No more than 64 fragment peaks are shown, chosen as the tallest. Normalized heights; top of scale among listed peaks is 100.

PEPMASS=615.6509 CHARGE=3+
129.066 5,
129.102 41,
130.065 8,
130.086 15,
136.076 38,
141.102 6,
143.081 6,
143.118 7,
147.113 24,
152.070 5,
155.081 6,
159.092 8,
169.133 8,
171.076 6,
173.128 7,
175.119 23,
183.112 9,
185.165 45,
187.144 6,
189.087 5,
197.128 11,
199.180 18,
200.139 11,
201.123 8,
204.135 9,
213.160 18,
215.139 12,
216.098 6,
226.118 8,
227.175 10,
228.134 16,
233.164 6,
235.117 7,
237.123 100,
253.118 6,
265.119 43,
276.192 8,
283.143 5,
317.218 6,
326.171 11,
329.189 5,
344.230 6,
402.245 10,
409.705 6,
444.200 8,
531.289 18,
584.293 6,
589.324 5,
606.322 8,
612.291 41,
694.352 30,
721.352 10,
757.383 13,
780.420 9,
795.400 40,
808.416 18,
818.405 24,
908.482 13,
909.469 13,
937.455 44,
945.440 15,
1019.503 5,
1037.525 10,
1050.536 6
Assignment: (+42.01)-MNRPAPVEITYENLR (prob. 99%)
Chemical formula: C80H129N23O25S; Precursor mass error: +3.1 ppm; Bond coverage: 9 of 14; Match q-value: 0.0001; From protein: Protein tyrosine phosphatase 4A2 (PTP4A2, A0A674HQS0); Organism: Taeniopygia guttata; Stretches of unproven order: M1-R3, P4-A5, P6-V7, N13-L14
What each peak is:
  175.119 y1
  402.245 y3
  531.289 y4
  694.352 y5
  795.400 y6
  908.482 y7
  1037.525 y8
  444.200 b3
  612.291 b5
  808.416 b7
  937.455 b8
  1050.536 b9
  584.293 a5
  780.420 a7
  326.171 int PVE
  136.076 imm. Y

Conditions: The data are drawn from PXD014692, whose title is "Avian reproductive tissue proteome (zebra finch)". The sample material stems from Taeniopygia guttata. Recorded for this sample: run type: fraction series; extract: RIPA buffer protein extract, SDS-PAGE in-gel tryptic digest. Digestion of the proteins employed trypsin. Run on Q Exactive, fragmented with HCD.